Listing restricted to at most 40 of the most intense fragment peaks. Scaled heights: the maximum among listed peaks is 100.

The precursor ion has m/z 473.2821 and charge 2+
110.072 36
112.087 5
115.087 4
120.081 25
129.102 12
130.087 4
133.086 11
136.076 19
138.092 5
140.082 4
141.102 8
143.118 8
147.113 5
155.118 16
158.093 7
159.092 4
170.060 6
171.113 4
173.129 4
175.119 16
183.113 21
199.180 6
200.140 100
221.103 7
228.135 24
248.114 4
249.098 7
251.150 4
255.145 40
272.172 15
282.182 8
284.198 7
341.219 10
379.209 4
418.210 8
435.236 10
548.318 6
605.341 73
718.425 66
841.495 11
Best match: NLLGLYPR (confident)
Chemical formula: C44H72N12O11; Error: +5.6 ppm; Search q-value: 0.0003; Neutral mass: 944.550 Da; Order not shown by the fragments: N1-L2
Marked peaks:
imm(R-NH3): 112.087
imm(Y): 136.076
int LG-CO: 143.118
y1-NH3: 158.093
int LG: 171.113
y1: 175.119
a2: 200.140
b2: 228.135
y2-NH3: 255.145
y2: 272.172
int LLG: 284.198
b3: 341.219
y3-NH3: 418.210
y3: 435.236
y4: 548.318
y5: 605.341
y6: 718.425

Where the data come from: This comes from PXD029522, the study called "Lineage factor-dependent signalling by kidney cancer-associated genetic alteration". Organism: Homo sapiens. Conditions of this sample: material: cells; health: clear cell renal cell carcinoma; treatment: anti-HIF2A pull-down. The peptides come from proteins digested with trypsin. Instrument = Q Exactive; fragmentation = HCD.